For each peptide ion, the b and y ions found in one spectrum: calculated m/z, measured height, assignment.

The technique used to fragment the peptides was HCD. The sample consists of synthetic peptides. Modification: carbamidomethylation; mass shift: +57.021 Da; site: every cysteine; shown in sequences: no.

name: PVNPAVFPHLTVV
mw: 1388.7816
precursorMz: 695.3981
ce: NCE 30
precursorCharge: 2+
peak_list:
- [118.086, 2, "y1"]
- [197.128, 64, "b2"]
- [217.155, 4, "y2"]
- [311.171, 100, "b3"]
- [408.224, 4, "b4"]
- [479.261, 11, "b5"]
- [480.259, 32, "b9++"]
- [536.801, 10, "b10++"]
- [540.316, 15, "y10++"]
- [568.345, 8, "y5"]
- [578.330, 29, "b6"]
- [587.324, 18, "b11++"]
- [597.338, 7, "y11++"]
- [636.859, 4, "b12++"]
- [665.398, 39, "y6"]
- [725.398, 9, "b7"]
- [812.466, 27, "y7"]
- [822.451, 2, "b8"]
- [911.535, 10, "y8"]
- [959.510, 6, "b9"]
- [982.572, 7, "y9"]
- [1079.625, 54, "y10"]
- [1173.641, 2, "b11"]
- [1193.668, 22, "y11"]
- [1292.736, 4, "y12"]

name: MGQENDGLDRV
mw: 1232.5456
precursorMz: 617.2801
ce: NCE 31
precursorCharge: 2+
peak_list:
- [189.069, 19, "b2"]
- [274.187, 23, "y2"]
- [317.128, 40, "b3"]
- [389.214, 37, "y3"]
- [446.170, 17, "b4"]
- [502.298, 12, "y4"]
- [523.249, 15, "y9++"]
- [551.760, 12, "y10++"]
- [558.741, 6, "b10++"]
- [559.320, 81, "y5"]
- [674.347, 46, "y6"]
- [675.240, 5, "b6"]
- [788.390, 83, "y7"]
- [917.432, 100, "y8"]
- [1045.491, 11, "y9"]
- [1102.512, 51, "y10"]

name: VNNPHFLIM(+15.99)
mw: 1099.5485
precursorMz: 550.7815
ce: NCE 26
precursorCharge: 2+
peak_list:
- [166.053, 100, "y1"]
- [214.119, 27, "b2"]
- [279.137, 31, "y2"]
- [328.162, 9, "b3"]
- [392.221, 3, "y3"]
- [411.716, 2, "b7++"]
- [444.226, 1, "y7++"]
- [468.259, 2, "b8++"]
- [501.247, 6, "y8++"]
- [539.290, 5, "y4"]
- [562.273, 5, "b5"]
- [676.349, 15, "y5"]
- [709.342, 8, "b6"]
- [773.401, 32, "y6"]
- [822.426, 32, "b7"]
- [887.444, 26, "y7"]
- [935.510, 58, "b8"]
- [1001.487, 18, "y8"]

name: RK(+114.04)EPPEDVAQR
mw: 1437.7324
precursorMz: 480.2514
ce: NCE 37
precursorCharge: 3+
peak_list:
- [175.119, 31, "y1"]
- [200.127, 2, "b2++"]
- [264.648, 6, "b3++"]
- [303.178, 14, "y2"]
- [313.174, 45, "b4++"]
- [361.701, 15, "b5++"]
- [374.215, 67, "y3"]
- [399.246, 13, "b2"]
- [407.706, 12, "y7++"]
- [426.222, 4, "b6++"]
- [456.233, 12, "y8++"]
- [473.283, 73, "y4"]
- [483.736, 2, "b7++"]
- [528.289, 100, "b3"]
- [533.270, 2, "b8++"]
- [588.310, 93, "y5"]
- [625.342, 36, "b4"]
- [717.353, 56, "y6"]
- [814.405, 68, "y7"]
- [851.437, 5, "b6"]
- [911.458, 7, "y8"]
- [966.464, 18, "b7"]

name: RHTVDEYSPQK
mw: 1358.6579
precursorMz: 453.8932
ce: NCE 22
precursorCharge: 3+
peak_list:
- [147.113, 14, "y1"]
- [147.587, 3, "b2++"]
- [186.616, 1, "y3++"]
- [198.111, 18, "b3++"]
- [230.132, 4, "y4++"]
- [247.645, 50, "b4++"]
- [275.171, 2, "y2"]
- [294.167, 17, "b2"]
- [305.159, 69, "b5++"]
- [311.663, 10, "y5++"]
- [369.680, 55, "b6++"]
- [372.224, 32, "y3"]
- [376.185, 2, "y6++"]
- [395.215, 27, "b3"]
- [433.698, 11, "y7++"]
- [451.212, 23, "b7++"]
- [459.256, 50, "y4"]
- [483.232, 3, "y8++"]
- [494.283, 18, "b4"]
- [494.728, 17, "b8++"]
- [533.756, 4, "y9++"]
- [543.254, 3, "b9++"]
- [607.283, 9, "b10++"]
- [609.310, 15, "b5"]
- [622.320, 49, "y5"]
- [738.353, 26, "b6"]
- [751.362, 28, "y6"]
- [866.389, 100, "y7"]
- [901.416, 6, "b7"]
- [965.457, 6, "y8"]
- [988.448, 6, "b8"]

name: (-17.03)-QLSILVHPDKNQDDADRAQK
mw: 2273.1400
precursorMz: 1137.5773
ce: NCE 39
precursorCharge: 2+
peak_list:
- [147.113, 3, "y1"]
- [225.123, 2, "b2"]
- [275.171, 1, "y2"]
- [312.155, 12, "b3"]
- [346.208, 4, "y3"]
- [425.239, 100, "b4"]
- [502.310, 34, "y4"]
- [538.324, 41, "b5"]
- [617.337, 2, "y5"]
- [637.392, 4, "b6"]
- [644.816, 2, "y11++"]
- [688.374, 34, "y6"]
- [702.329, 1, "y12++"]
- [750.856, 4, "y13++"]
- [774.451, 5, "b7"]
- [803.401, 22, "y7"]
- [918.428, 4, "y8"]
- [1046.486, 3, "y9"]
- [1160.529, 14, "y10"]
- [1288.624, 21, "y11"]
- [1403.651, 6, "y12"]
- [1500.704, 34, "y13"]
- [1637.763, 6, "y14"]
- [1736.831, 1, "y15"]

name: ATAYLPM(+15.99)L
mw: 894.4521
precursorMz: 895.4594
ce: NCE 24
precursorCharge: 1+
peak_list:
- [376.190, 100, "y3"]
- [407.193, 5, "b4"]
- [489.274, 7, "y4"]
- [520.277, 8, "b5"]
- [652.337, 2, "y5"]
- [764.365, 2, "b7"]

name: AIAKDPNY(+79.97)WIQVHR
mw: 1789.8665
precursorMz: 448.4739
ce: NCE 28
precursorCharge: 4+
peak_list:
- [175.119, 27, "y1"]
- [185.128, 20, "b2"]
- [312.178, 25, "y2"]
- [326.698, 4, "y5++"]
- [411.246, 36, "y3"]
- [419.738, 5, "y6++"]
- [536.256, 26, "y12+++"]
- [539.305, 100, "y4"]
- [598.274, 4, "y8++"]
- [646.800, 43, "y9++"]
- [652.389, 45, "y5"]
- [704.314, 22, "y10++"]
- [803.880, 6, "y12++"]
- [838.468, 17, "y6"]
- [1081.498, 4, "y7"]

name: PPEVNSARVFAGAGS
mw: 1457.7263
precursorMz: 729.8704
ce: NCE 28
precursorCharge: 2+
peak_list:
- [106.050, 2, "y1"]
- [163.071, 12, "y2"]
- [195.113, 9, "b2"]
- [234.108, 3, "y3"]
- [291.130, 8, "y4"]
- [324.155, 23, "b3"]
- [362.167, 9, "y5"]
- [423.224, 15, "b4"]
- [426.222, 2, "b8++"]
- [475.756, 2, "b9++"]
- [509.235, 6, "y6"]
- [537.267, 6, "b5"]
- [549.291, 12, "b10++"]
- [584.809, 22, "b11++"]
- [608.304, 2, "y7"]
- [613.320, 16, "b12++"]
- [624.299, 4, "b6"]
- [648.838, 49, "b13++"]
- [677.349, 31, "b14++"]
- [681.344, 100, "y14++"]
- [695.336, 2, "b7"]
- [764.405, 6, "y8"]
- [835.442, 8, "y9"]
- [851.437, 3, "b8"]
- [922.474, 13, "y10"]
- [950.505, 3, "b9"]
- [1036.517, 29, "y11"]
- [1097.574, 4, "b10"]
- [1135.585, 22, "y12"]
- [1168.611, 4, "b11"]
- [1225.632, 2, "b12"]
- [1264.628, 17, "y13"]
- [1296.670, 2, "b13"]
- [1361.681, 34, "y14"]

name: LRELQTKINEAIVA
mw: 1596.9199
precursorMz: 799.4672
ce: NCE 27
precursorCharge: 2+
peak_list:
- [189.123, 4, "y2"]
- [270.192, 5, "b2"]
- [399.235, 3, "b3"]
- [491.806, 3, "b8++"]
- [512.319, 7, "b4"]
- [548.827, 4, "b9++"]
- [613.349, 19, "b10++"]
- [640.378, 32, "b5"]
- [648.867, 58, "b11++"]
- [705.409, 100, "b12++"]
- [741.425, 28, "b6"]
- [754.943, 67, "b13++"]
- [869.520, 14, "b7"]
- [982.604, 13, "b8"]
- [1096.647, 4, "b9"]
- [1225.690, 5, "b10"]
- [1296.727, 5, "b11"]

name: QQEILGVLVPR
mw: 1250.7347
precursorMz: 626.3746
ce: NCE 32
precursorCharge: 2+
peak_list:
- [175.119, 5, "y1"]
- [257.124, 10, "b2"]
- [272.172, 30, "y2"]
- [371.240, 12, "y3"]
- [386.167, 8, "b3"]
- [484.324, 24, "y4"]
- [499.251, 3, "b4"]
- [583.393, 10, "y5"]
- [640.414, 100, "y6"]
- [753.498, 73, "y7"]
- [866.582, 23, "y8"]
- [995.625, 36, "y9"]
- [1123.683, 2, "y10"]

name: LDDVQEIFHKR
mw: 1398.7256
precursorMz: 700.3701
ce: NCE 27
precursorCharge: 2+
peak_list:
- [229.118, 14, "b2"]
- [303.214, 28, "y2"]
- [344.145, 85, "b3"]
- [440.273, 40, "y3"]
- [443.214, 18, "b4"]
- [479.267, 20, "y7++"]
- [528.801, 50, "y8++"]
- [571.272, 10, "b5"]
- [586.315, 100, "y9++"]
- [587.341, 74, "y4"]
- [643.828, 40, "y10++"]
- [813.399, 10, "b7"]
- [829.468, 70, "y6"]
- [957.526, 88, "y7"]
- [960.467, 4, "b8"]
- [1056.595, 10, "y8"]
- [1097.526, 8, "b9"]
- [1171.622, 11, "y9"]
- [1225.621, 23, "b10"]
- [1286.649, 5, "y10"]

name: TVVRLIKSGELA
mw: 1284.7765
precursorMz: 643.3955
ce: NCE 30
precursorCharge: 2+
peak_list:
- [201.123, 3, "b2"]
- [203.139, 15, "y2"]
- [449.298, 10, "b8++"]
- [456.293, 19, "b4"]
- [476.235, 5, "y5"]
- [477.808, 2, "b9++"]
- [542.330, 25, "b10++"]
- [569.377, 35, "b5"]
- [598.872, 39, "b11++"]
- [604.330, 21, "y6"]
- [682.461, 100, "b6"]
- [717.414, 7, "y7"]
- [810.556, 44, "b7"]
- [897.588, 4, "b8"]
- [954.609, 4, "b9"]
- [1083.652, 4, "b10"]